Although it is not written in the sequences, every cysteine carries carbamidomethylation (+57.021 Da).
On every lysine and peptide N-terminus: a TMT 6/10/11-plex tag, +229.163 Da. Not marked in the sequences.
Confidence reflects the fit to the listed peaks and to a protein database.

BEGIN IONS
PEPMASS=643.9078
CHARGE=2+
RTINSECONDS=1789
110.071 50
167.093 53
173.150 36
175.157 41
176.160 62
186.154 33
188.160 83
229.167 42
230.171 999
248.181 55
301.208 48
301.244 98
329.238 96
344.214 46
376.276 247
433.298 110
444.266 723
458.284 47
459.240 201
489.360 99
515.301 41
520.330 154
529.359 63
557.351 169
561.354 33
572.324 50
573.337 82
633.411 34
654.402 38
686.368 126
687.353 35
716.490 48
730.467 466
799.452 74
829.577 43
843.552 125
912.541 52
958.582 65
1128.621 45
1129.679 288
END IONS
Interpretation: VDIPISGK
Confidence: very strong
Alternatives: -
Modified residues: only the fixed ones; Formula: C53[13C]8H105N11[15N]2O16; Calculated mass: 1285.8011 Da; Backbone bonds with an ion: 7 of 7; Source protein: Titin (TTN, Q8WZ42); Position in protein: 27423-27430; Organism: Homo sapiens
Fragment annotation:
m/z 230.171: tag ion
m/z 444.266: b2+
m/z 730.467: y5+
m/z 376.276: y1+
m/z 557.351: b3+
m/z 520.330: y3+
m/z 843.552: y6+
m/z 433.298: y2+
m/z 301.244: a1+
m/z 329.238: b1+
m/z 958.582: y7+
m/z 529.359: a3+
m/z 654.402: b4+
m/z 633.411: y4+

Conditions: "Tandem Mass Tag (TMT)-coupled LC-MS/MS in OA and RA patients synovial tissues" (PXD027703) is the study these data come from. Organism: Homo sapiens. The sample: run type: fraction series; material: synovial tissue; mixed groups: rheumatoid arthritis pools and osteoarthritis pools; extract: high pH reversed-phase peptide fraction. Protein digestion was performed with trypsin. Mass spectrometer: Q Exactive. Fragmentation method: HCD.